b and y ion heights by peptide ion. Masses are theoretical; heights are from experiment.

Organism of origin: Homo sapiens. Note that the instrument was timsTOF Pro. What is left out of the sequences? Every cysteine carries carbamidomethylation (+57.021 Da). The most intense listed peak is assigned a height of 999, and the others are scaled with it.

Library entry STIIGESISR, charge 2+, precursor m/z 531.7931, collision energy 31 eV
- 262.15 [137] y2
- 302.17 [108] b3
- 375.24 [87] y3
- 415.26 [91] b4
- 462.27 [137] y4
- 472.28 [90] b5
- 591.31 [128] y5
- 648.33 [999] y6
- 688.35 [86] b7
- 761.42 [825] y7
- 874.50 [238] y8

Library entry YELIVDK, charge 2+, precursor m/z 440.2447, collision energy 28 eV
- 262.14 [444] y2
- 293.11 [382] b2
- 361.21 [830] y3
- 406.20 [309] b3
- 474.29 [257] y4
- 587.38 [999] y5
- 716.42 [294] y6

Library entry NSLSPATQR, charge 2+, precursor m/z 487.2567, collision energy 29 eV
- 315.17 [824] b3
- 404.23 [895] y3
- 475.26 [720] y4
- 572.32 [999] y5
- 659.35 [726] y6
- 772.43 [474] y7

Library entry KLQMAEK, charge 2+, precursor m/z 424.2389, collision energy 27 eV
- 276.16 [999] y2
- 347.19 [545] y3
- 370.24 [346] b3
- 478.23 [642] y4
- 501.29 [362] b4
- 606.29 [335] y5
- 719.38 [443] y6

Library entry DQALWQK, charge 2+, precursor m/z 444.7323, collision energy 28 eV
- 244.09 [999] b2
- 275.17 [375] y2
- 428.21 [682] b4
- 461.25 [336] y3
- 574.33 [390] y4
- 645.37 [482] y5
- 742.35 [346] b6

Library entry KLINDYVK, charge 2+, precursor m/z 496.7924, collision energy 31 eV
- 242.19 [448] b2
- 355.27 [201] b3
- 409.24 [470] y3
- 469.31 [290] b4
- 524.27 [538] y4
- 584.34 [999] b5
- 638.31 [747] y5
- 747.40 [423] b6
- 751.40 [828] y6
- 846.47 [282] b7
- 864.48 [960] y7

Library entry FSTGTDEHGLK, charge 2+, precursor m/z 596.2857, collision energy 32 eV
- 317.22 [476] y3
- 336.16 [570] b3
- 454.28 [319] y4
- 583.32 [392] y5
- 698.35 [565] y6
- 799.39 [837] y7
- 856.42 [795] y8
- 957.46 [319] y9
- 1044.50 [999] y10
- 1045.46 [424] b10